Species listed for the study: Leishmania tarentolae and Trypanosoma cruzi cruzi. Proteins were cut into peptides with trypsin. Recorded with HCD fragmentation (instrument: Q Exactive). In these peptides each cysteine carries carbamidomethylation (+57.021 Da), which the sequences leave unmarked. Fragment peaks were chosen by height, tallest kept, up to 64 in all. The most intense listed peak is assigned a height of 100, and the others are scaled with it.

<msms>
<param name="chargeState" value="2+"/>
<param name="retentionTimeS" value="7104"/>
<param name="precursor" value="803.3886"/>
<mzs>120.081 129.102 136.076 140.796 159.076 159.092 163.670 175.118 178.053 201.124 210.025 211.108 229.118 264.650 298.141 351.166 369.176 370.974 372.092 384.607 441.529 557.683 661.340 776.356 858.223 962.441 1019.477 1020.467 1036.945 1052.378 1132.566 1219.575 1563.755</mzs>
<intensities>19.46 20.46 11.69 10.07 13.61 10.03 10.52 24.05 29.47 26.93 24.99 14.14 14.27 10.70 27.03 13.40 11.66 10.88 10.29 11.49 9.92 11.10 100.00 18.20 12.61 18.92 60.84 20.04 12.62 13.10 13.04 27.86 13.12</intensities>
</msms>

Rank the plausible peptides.
EVSASLGWDPNQFR, probability 99%

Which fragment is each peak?
175.118 (y1+), 661.340 (y5+), 776.356 (y6+), 962.441 (y7+), 1019.477 (y8+), 1132.566 (y9+), 1219.575 (y10+), 229.118 (b2+), 211.108 (b2-H2O+), 298.141 (b3-H2O+), 369.176 (b4-H2O+), 201.124 (a2+), 159.076 (int SA), 120.081 (F immonium), 159.092 (W immonium)

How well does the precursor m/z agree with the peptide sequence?
Theory gives m/z 803.3864; the error is then +2.7 ppm.

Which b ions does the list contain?
b2.

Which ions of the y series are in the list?
y1, y5, y6, y7, y8, y9 and y10.

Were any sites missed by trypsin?
Zero.